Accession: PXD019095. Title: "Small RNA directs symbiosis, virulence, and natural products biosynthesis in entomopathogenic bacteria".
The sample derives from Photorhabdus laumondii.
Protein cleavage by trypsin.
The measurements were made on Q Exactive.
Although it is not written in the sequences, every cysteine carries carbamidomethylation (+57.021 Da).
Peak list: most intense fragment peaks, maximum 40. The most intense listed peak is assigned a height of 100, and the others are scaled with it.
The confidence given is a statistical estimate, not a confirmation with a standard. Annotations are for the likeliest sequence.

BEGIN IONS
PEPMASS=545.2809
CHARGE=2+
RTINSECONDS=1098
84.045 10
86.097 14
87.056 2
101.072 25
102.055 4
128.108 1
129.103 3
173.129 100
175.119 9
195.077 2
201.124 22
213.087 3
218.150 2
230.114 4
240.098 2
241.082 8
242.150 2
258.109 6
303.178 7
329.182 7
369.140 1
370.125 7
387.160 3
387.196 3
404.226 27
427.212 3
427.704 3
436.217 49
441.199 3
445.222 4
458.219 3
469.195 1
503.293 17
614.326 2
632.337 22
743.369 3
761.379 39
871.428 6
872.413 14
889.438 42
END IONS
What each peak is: a(2) 173.129 | y(7)-H2O(2+) 436.217 | y(7) 889.438 | y(6) 761.379 | y(3) 404.226 | imm(Q) 101.072 | y(5) 632.337 | b(2) 201.124 | y(4) 503.293 | imm(L/I) 86.097 | y(7)-NH3 872.413 | imm(E-H2O) 84.045 | y(1) 175.119 | b(3) 329.182 | y(2) 303.178 | internal QE 258.109 | y(7)-H2O 871.428 | y(7)(2+) 445.222 | internal TQ 230.114 | imm(E) 102.055 | y(3)-NH3 387.196 | y(6)-H2O 743.369 | b(4)-NH3 441.199 | internal EVTQ 458.219 | internal IQ 242.150 | internal QE-H2O 240.098 | y(5)-H2O 614.326
Match: SIQEEVTQR
Estimated confidence: very strong, 99%
Other possibilities: none
Mods: none
Formula: C44H76N14O18
Monoisotopic mass: 1088.5462 Da
Cleavages seen: 7 of 8
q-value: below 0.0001
Species: Photorhabdus laumondii
Neutral mass: 1088.547 Da